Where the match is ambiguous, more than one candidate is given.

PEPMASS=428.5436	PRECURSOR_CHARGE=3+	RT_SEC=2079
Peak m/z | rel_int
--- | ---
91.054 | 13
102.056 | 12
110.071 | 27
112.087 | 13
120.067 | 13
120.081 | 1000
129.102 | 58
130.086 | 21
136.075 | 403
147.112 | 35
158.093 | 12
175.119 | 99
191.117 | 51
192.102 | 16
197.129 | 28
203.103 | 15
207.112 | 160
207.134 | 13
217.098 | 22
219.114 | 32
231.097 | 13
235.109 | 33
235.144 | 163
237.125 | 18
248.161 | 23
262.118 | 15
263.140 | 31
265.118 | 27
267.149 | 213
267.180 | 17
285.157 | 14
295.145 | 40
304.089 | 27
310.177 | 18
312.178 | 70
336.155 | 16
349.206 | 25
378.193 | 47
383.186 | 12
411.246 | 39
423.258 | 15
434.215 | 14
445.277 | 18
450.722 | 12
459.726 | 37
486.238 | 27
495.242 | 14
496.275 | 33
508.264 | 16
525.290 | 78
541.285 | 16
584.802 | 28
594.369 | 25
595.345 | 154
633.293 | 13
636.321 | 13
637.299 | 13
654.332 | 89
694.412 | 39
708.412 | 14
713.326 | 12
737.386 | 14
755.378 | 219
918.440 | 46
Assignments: y1 +R at 175.119, y2 +H at 312.178, y3 +V at 411.246, y4 +N at 525.290, y5 +E at 654.332, y6 +T at 755.378, y6²⁺ at 378.193, y7 +Y at 918.440, y7²⁺ at 459.726, y8²⁺ +A at 495.242, b2 +FF at 295.145, y1-NH3 at 158.093, y4-NH3 at 508.264, y5-H2O at 636.321, y5-NH3 at 637.299, y7-H2O²⁺ at 450.722, y8-H2O²⁺ at 486.238, a2 at 267.149, int. FA-CO at 191.117, int. TE-CO at 203.103, int. AY-CO at 207.112, int. FA at 219.114, int. TE at 231.097, int. AY at 235.109, int. YT-CO at 237.125, int. YT at 265.118, int. AYT at 336.155, imm E at 102.056, imm H at 110.071, imm R-NH3 at 112.087, imm F at 120.081, imm Y at 136.075
Proposed peptide: FFAYTENVHR
Confidence: very high, 99%
PTMs: none
Elemental formula: C60H82N16O16
Mass error: -0.4 ppm
Matched intensity: 75%
Bond coverage: 8 of 9
Stretches of unproven order: none
Probable second peptide in the scan: YVVFTTK, charge 2, m/z 429.24; its peaks: y1 at 147.112, y2 at 248.161, b2 at 263.140, y3 at 349.206, y4 at 496.275, y5 at 595.345, y6 at 694.412

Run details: The analysed material came from Maribacter sp. MAR_2009_72. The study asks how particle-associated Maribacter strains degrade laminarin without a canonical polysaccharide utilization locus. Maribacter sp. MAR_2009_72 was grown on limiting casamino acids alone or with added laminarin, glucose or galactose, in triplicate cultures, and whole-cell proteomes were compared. Sample conditions: strain: MAR_2009_72 (DSM 29384); material: cells; medium: HaHa_100V with 0.3 g/L casamino acids; treatment: galactose; dose: 2 g/L; time: harvest at OD600 0.25. Proteins were digested with trypsin. Fragmentation: HCD; instrument: Q Exactive HF.